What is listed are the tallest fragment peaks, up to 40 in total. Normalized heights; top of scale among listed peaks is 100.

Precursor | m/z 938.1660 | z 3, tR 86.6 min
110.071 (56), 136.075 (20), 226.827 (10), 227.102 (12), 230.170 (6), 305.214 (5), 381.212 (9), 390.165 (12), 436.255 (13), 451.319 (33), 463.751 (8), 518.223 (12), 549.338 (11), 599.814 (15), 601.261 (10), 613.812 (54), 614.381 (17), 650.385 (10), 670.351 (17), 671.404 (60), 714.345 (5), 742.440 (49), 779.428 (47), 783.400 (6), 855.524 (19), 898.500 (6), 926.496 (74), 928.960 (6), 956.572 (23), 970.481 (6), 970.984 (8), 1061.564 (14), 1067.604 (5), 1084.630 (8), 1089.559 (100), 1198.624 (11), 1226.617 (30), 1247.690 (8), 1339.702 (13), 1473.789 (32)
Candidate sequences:
1. [+304.2071]-MLTEFYHLPEYQTLAGYK[+304.2071] 99%
Chemical formula: C120[13C]14H200N24[15N]4O35S | Monoisotopic mass: 2811.4803 Da | Precursor error: -1.5 ppm | Intensity explained: 93% | Bond coverage: 16 of 17 | Precursor neutral mass: 2811.476 Da | Order not fixed by the main ion series: P9-E10
Identified fragments: y1 (451.319), y2 (614.381), y3 (671.404), y4 (742.440), y5 (855.524), y6 (956.572), y7 (1084.630), y8 (1247.690), y10 (1473.789), b1 (436.255), b2 (549.338), b3 (650.385), b4 (779.428), b5 (926.496), b6 (1089.559), b7 (1226.617), b7 2+ (613.812), b8 (1339.702), b8 2+ (670.351), b10 2+ (783.400), b12 2+ (928.960), y7-NH3 (1067.604), b13-H2O 2+ (970.481), a5 (898.500), a6 (1061.564), a7 (1198.624), int(PE) (227.102), int(PEY) (390.165), int(PEYQ) (518.223), imm. H (110.071), imm. Y (136.075), tag ion (305.214), b13-H2O 2+ isotope (970.984)

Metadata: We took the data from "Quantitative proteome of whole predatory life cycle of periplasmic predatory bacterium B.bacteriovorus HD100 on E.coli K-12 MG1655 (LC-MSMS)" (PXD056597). Sample origin: Bdellovibrio bacteriovorus HD100. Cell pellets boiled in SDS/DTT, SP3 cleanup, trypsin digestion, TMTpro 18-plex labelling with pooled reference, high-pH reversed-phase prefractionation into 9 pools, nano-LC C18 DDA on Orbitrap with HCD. Conditions of this sample: strain: HD100 and K-12 MG1655; material: cell pellet; genotype: wild type; medium: Ca/HEPES buffer. Cleaved with trypsin. Spectra from Orbitrap Fusion Lumos.